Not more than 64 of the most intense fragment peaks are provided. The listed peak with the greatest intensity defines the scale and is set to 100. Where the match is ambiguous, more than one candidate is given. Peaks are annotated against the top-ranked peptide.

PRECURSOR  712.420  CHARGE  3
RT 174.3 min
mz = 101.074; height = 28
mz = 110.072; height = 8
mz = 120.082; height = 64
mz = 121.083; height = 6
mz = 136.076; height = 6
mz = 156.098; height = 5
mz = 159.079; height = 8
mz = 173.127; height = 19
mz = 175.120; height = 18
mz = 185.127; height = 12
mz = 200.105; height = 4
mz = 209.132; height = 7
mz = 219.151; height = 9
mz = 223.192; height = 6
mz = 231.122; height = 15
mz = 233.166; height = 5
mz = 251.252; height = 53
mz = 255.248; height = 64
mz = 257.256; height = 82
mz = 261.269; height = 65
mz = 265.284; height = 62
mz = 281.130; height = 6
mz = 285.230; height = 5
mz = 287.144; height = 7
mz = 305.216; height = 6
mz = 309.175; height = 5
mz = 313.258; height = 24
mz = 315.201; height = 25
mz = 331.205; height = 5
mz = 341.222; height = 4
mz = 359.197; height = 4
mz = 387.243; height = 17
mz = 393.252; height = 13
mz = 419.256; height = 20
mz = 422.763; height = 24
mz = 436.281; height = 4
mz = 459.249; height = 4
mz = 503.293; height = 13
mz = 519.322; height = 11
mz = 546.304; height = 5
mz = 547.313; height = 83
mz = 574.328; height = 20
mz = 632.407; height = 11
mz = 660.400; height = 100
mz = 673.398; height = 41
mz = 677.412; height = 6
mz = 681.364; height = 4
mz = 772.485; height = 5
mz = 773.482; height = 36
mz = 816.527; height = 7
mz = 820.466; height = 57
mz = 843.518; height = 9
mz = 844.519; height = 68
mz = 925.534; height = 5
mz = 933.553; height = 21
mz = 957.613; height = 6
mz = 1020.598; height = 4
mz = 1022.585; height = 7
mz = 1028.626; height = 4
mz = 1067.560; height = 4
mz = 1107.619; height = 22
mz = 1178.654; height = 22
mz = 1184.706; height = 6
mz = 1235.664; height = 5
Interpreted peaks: imm F = 120.08; y1 = 175.12; int. LA = 185.13; tag ion = 305.22; b1 = 419.26; y4 = 503.29; a2 = 519.32; b2 = 547.31; y5 = 574.33; a3 = 632.41; b3 = 660.40; y6 = 673.40; b4 = 773.48; a5 = 816.53; y7 = 820.47; b5 = 844.52; y8 = 933.55; b6 = 957.61; y9 = 1020.60; b7 = 1028.63; y10 = 1107.62; y11 = 1178.65; b9-H2O = 1184.71
Rank 1: (tmtpro)-NQLLAIASSLFVASQLR - 99%
Elemental formula: C90[13C]7H164N24[15N]2O27 | Bond coverage: 14 of 16 | Measured neutral mass: 2134.238 Da

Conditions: The sample was obtained from Cricetulus griseus. Experimental condition: run type: fraction series; strain: CHO-K1 GS; material: cells; extract: tryptic peptides, high pH reversed-phase fraction; fraction: fraction 1. Enzyme used for proteolysis: trypsin. Acquisition instrument: timsTOF Pro.